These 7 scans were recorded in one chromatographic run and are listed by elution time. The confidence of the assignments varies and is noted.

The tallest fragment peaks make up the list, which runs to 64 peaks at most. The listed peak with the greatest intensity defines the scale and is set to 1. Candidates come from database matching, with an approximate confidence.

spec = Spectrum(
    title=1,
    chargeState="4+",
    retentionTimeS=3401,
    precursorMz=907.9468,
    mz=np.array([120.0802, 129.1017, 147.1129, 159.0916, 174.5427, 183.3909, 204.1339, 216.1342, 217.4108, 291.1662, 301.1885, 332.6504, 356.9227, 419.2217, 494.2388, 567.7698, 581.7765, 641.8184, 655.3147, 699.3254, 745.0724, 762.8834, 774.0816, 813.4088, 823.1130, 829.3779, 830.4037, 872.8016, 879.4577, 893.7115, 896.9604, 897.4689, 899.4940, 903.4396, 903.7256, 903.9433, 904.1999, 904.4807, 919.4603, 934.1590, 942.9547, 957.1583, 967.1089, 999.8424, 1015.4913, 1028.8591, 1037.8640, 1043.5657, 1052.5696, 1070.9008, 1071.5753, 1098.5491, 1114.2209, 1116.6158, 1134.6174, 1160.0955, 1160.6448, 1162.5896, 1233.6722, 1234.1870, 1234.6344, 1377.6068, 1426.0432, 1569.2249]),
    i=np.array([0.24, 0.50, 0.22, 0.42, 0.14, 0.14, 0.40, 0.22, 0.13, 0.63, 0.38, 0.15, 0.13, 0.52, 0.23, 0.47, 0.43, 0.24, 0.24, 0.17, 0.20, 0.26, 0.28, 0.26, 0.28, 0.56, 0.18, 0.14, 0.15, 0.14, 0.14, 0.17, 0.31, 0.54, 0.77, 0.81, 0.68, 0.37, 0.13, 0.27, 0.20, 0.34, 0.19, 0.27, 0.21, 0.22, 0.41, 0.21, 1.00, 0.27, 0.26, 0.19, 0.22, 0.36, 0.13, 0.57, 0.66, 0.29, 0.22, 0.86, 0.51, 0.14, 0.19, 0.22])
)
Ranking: {"NRKDAEDWFFSKTEELNREVATNSELVQSGK as its M+1 isotope": "60%"}
Annotation:
- y1, 147.11
- y2, 204.13
- y3, 291.17
- y4, 419.22
- y21²⁺, 1160.10
- b7, 829.38
- b9²⁺, 581.78
- y1-H2O, 129.10
- prec-NH3⁴⁺, 903.44
- F immonium, 120.08
- W immonium, 159.09

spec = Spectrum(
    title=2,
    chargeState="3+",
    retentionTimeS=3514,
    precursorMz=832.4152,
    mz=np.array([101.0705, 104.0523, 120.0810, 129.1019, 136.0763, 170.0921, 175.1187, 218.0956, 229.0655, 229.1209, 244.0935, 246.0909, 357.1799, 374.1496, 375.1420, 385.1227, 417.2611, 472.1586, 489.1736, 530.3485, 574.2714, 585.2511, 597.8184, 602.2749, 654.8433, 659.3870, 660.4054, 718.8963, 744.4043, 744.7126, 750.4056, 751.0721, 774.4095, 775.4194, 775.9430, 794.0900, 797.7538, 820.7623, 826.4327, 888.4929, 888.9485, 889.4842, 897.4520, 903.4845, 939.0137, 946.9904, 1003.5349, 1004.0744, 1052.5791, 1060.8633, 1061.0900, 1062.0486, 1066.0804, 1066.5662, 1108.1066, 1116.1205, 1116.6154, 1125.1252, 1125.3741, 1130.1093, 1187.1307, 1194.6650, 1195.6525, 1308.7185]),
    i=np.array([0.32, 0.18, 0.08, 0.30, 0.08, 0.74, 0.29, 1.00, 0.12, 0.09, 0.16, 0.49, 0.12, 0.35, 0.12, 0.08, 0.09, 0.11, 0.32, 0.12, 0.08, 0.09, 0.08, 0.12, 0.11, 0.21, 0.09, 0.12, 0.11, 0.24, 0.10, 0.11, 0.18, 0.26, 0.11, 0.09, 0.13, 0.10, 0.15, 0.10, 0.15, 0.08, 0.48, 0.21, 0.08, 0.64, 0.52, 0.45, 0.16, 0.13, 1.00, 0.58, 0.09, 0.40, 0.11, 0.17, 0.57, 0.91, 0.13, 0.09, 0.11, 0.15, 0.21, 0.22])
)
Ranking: {"NMQDLVEDLKNKYEDEINKR as its M+1 isotope": "90%"}
Bonds covered: 13 of 19
Annotation:
- y1, 175.12
- y3, 417.26
- y4, 530.35
- y5, 659.39
- y6, 774.41
- y9²⁺, 597.82
- y10²⁺, 654.84
- y12²⁺, 775.42
- y14²⁺, 897.45
- y15²⁺, 946.99
- y16²⁺, 1003.53
- b2, 246.09
- b3, 374.15
- b4, 489.17
- y14-NH3²⁺, 888.95
- b2-NH3, 229.07
- b4-NH3, 472.16
- a2, 218.10
- internal QDL, 357.18
- Q immonium, 101.07
- M immonium, 104.05
- Y immonium, 136.08

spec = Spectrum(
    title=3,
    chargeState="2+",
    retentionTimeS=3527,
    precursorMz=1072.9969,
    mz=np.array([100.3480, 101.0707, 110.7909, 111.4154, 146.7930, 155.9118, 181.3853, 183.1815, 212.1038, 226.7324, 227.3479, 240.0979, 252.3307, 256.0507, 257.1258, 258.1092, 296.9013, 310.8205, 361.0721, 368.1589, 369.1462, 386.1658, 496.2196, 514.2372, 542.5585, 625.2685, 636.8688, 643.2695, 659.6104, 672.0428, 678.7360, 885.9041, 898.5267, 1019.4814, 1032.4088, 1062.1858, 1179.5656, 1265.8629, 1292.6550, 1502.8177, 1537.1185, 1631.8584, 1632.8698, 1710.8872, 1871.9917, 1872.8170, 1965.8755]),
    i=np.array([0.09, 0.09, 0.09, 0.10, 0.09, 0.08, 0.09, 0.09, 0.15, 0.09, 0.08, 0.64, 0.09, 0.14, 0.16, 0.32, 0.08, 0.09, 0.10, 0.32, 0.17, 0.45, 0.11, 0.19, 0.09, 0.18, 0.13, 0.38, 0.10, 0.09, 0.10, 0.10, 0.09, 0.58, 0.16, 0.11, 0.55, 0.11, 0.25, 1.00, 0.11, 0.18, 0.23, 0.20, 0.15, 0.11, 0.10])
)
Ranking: {"(ac)-SQQQEPLLC(cam)PSYQSYFK": "90%"}
Bonds covered: 4 of 16
Annotation:
- y8, 1019.48
- b2, 258.11
- b3, 386.17
- b5, 643.27
- b2-H2O, 240.10
- b3-H2O, 368.16
- b3-NH3, 369.15
- b4-H2O, 496.22
- b5-H2O, 625.27
- Q immonium, 101.07

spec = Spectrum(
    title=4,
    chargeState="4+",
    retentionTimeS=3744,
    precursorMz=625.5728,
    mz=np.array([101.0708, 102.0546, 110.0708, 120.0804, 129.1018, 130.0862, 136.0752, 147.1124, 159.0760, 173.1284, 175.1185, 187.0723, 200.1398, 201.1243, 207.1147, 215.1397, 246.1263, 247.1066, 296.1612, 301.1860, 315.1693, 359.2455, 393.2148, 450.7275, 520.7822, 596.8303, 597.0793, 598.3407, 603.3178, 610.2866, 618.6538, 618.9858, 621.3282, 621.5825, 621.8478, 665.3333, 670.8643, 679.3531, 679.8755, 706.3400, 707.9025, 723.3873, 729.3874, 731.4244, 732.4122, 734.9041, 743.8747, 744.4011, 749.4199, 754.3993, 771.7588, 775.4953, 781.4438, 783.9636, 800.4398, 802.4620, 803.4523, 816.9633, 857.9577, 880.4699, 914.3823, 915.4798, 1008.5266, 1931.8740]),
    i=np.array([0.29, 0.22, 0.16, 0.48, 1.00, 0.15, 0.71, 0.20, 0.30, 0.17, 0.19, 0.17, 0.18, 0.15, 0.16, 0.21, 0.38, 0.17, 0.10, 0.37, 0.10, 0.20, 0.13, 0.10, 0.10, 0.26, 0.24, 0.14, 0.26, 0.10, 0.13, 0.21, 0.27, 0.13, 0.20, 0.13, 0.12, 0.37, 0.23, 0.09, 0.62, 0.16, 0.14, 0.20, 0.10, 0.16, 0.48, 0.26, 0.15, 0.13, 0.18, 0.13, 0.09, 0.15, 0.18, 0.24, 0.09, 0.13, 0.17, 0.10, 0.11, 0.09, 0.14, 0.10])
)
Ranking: {"DAKN(deam)KLNDLEDALQQAKEDLAR": "45%", "DAKNKLN(deam)DLEDALQQAKEDLAR": "40%"}
The peaks do not settle the modification site.
Annotation (top candidate):
- y1, 175.12
- y3, 359.25
- y5, 603.32
- y7, 802.46
- y11²⁺, 621.85
- y12²⁺, 679.35
- y13²⁺, 743.87
- y14²⁺, 800.44
- y20³⁺, 771.76
- b2, 187.07
- b3, 315.17
- b7²⁺, 393.21
- b8²⁺, 450.73
- y9-H2O²⁺, 520.78
- a2, 159.08
- prec-NH3⁴⁺, 621.33
- Q immonium, 101.07
- E immonium, 102.05
- prec-NH3⁴⁺ iso1, 621.58

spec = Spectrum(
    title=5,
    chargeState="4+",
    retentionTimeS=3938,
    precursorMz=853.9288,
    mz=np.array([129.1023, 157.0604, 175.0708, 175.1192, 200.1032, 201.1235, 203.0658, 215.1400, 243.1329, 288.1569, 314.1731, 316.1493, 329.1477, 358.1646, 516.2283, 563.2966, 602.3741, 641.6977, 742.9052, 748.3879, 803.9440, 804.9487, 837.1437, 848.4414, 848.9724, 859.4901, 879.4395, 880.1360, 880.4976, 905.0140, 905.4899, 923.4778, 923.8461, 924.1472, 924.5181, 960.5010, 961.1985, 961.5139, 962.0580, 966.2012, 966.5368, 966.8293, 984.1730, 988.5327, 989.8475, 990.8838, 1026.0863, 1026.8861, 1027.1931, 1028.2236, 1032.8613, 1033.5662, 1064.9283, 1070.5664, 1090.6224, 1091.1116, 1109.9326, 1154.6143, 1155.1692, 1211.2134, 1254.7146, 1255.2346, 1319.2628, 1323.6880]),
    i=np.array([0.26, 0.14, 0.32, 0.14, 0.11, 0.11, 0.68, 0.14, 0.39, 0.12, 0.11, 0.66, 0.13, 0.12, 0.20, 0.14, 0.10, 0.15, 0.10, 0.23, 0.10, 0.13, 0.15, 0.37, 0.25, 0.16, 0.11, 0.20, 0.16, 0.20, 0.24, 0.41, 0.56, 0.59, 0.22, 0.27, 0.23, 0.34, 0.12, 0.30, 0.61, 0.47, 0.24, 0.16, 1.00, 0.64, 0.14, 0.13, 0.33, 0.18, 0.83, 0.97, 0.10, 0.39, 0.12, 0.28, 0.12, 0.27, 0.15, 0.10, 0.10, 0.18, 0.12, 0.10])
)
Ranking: {"SDLEAQMESLKEELLSLKQNHEQEVNTLR as its M+1 isotope": "60%", "SDLEAQ(deam)MESLKEELLSLKQNHEQEVNTLR": "30%"}
Annotation (top candidate):
- y1, 175.12
- y12²⁺, 748.39
- y14²⁺, 848.44
- y16²⁺, 961.51
- y19²⁺, 1154.61
- y23³⁺, 923.48
- y25³⁺, 989.85
- y26³⁺, 1032.86
- y27³⁺, 1070.57
- b2, 203.07
- b3, 316.15
- b5, 516.23
- a2, 175.07
- a3, 288.16
- internal LEA, 314.17
- internal EAQ, 329.15

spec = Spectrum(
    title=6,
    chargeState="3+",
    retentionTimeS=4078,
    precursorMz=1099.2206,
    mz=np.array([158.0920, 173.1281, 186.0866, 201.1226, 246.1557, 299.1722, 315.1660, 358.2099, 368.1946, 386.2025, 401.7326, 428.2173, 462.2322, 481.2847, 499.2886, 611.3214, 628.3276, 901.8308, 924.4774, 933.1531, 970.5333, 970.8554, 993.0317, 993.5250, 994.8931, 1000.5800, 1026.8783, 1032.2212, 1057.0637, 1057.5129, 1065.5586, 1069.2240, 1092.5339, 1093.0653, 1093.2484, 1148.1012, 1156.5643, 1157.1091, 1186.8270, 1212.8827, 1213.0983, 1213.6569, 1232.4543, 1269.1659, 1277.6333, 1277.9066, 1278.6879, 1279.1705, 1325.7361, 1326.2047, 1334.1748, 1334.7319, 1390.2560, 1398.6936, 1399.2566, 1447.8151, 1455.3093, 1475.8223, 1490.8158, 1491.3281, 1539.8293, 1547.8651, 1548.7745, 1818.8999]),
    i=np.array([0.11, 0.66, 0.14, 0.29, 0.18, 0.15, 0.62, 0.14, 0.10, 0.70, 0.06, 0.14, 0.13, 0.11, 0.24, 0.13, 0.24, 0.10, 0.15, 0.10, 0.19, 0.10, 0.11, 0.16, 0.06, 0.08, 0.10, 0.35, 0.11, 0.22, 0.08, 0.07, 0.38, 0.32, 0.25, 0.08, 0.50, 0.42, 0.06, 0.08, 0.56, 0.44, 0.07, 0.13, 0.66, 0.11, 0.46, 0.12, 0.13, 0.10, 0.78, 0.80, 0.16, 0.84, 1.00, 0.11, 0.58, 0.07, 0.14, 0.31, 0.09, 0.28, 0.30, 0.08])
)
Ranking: {"TVNALEIELQAQHNLRDSLENTLTESEAR as its M+1 isotope": "90%"}
Bonds covered: 11 of 28
Annotation:
- y2, 246.16
- y4, 462.23
- y19²⁺, 1092.53
- y20²⁺, 1156.56
- y21²⁺, 1213.10
- y22²⁺, 1277.63
- y23²⁺, 1334.17
- y24²⁺, 1398.69
- b2, 201.12
- b3, 315.17
- b4, 386.20
- b5, 499.29
- b6, 628.33
- y1-NH3, 158.09
- b4-H2O, 368.19
- b5-H2O, 481.28
- a2, 173.13
- a4, 358.21
- internal NA, 186.09
- internal NAL, 299.17

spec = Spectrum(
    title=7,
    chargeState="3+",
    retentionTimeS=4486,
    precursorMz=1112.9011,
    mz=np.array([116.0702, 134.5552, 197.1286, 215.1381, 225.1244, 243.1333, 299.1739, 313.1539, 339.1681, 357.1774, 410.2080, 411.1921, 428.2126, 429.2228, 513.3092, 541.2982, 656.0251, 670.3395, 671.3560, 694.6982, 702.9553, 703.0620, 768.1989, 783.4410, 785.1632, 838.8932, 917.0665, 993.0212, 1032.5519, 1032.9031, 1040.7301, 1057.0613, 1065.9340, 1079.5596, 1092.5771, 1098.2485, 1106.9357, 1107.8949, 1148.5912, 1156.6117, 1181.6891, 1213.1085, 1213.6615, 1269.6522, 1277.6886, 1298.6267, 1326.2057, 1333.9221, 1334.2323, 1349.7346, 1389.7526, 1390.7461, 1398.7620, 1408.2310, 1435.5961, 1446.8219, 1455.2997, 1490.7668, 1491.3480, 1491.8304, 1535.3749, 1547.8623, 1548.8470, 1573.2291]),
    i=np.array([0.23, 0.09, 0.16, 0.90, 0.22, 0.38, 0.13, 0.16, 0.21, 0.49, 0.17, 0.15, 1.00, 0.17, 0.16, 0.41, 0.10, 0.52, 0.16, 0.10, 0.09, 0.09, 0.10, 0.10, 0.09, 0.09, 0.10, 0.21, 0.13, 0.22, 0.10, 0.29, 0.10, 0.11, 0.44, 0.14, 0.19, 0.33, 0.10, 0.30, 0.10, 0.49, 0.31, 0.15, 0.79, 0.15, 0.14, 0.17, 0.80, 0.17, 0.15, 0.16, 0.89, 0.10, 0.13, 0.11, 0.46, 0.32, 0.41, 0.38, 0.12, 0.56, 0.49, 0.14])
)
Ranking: {"(ac)-TVNALEIELQAQHNLRDSLENTLTESEAR": "60%"}
Annotation:
- y21²⁺, 1213.11
- y26²⁺, 1490.77
- b2, 243.13
- b3, 357.18
- b4, 428.21
- b5, 541.30
- b6, 670.34
- b2-H2O, 225.12
- b3-H2O, 339.17
- b4-H2O, 410.21
- b4-NH3, 411.19
- a1, 116.07
- a2, 215.14
- internal NAL, 299.17

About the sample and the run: The specimen is from Homo sapiens. The protease used was trypsin. Peptides were fragmented with HCD.